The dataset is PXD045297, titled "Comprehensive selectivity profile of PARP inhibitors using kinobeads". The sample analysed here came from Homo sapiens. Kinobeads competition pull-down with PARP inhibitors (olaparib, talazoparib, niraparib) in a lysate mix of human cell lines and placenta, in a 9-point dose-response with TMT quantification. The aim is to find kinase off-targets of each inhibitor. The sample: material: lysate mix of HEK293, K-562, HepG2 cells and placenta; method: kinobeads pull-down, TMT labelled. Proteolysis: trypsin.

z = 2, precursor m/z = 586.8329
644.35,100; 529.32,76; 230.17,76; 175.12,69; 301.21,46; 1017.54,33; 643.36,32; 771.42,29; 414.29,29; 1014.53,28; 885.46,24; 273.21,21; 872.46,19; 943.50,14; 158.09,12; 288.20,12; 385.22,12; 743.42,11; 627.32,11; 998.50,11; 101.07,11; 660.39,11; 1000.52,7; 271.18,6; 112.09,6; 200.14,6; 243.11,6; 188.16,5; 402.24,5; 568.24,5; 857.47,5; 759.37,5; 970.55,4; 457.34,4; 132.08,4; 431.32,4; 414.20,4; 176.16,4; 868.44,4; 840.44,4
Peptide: [TMT6plex]-ALDNQNLR - 99%
Error: +0.0 ppm
Backbone bonds with an ion: 7 of 7
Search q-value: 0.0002
Measured neutral mass: 1171.651 Da
Termini: one end was not made by the enzyme
Peak annotations:
644.35,100 y5; 529.32,76 b3; 230.17,76 intact tag; 175.12,69 y1; 301.21,46 b1; 1017.54,33 unknown; 643.36,32 b4; 771.42,29 b5; 414.29,29 b2; 1014.53,28 unknown; 885.46,24 b6; 273.21,21 a1; 872.46,19 y7; 943.50,14 unknown; 158.09,12 y1-NH3; 288.20,12 y2; 385.22,12 y3-NH3; 743.42,11 a5; 627.32,11 y5-NH3; 998.50,11 unknown; 101.07,11 immonium Q; 660.39,11 unknown; 1000.52,7 unknown; 271.18,6 y2-NH3; 112.09,6 immonium R-NH3; 200.14,6 unknown; 243.11,6 internal-NQ; 188.16,5 unknown; 402.24,5 y3; 568.24,5 unknown; 857.47,5 a6; 759.37,5 y6; 970.55,4 unknown; 457.34,4 unknown; 132.08,4 unknown; 431.32,4 unknown; 414.20,4 unknown; 176.16,4 unknown; 868.44,4 b6-NH3; 840.44,4 unknown